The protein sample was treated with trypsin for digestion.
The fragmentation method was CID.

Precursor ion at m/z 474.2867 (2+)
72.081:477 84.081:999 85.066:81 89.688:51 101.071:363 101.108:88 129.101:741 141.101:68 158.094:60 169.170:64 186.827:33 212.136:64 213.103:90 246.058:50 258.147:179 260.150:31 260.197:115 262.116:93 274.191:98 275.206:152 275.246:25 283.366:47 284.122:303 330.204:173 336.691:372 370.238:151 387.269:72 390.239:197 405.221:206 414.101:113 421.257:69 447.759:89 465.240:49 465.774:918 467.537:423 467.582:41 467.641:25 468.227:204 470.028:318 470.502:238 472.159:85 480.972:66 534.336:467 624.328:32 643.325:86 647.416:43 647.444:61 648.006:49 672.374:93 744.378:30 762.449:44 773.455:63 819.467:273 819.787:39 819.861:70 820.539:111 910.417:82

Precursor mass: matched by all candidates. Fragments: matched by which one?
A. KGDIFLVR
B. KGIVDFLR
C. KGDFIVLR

(A)
Matched b and y ions stand at 7 for A, 3 for B and 5 for C.

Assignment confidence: very strong
Marked peaks: 84.081: immonium K-NH3; 465.774: prec-NH3++; 72.081: immonium V; 534.336: y4+; 284.122: b3-NH3+; 819.467: y7+; 370.238: y3-NH3+; 274.191: y2+; 101.108: a1+; 387.269: y3+; 773.455: b7+; 158.094: y1-NH3+; 762.449: y6+; 647.416: y5+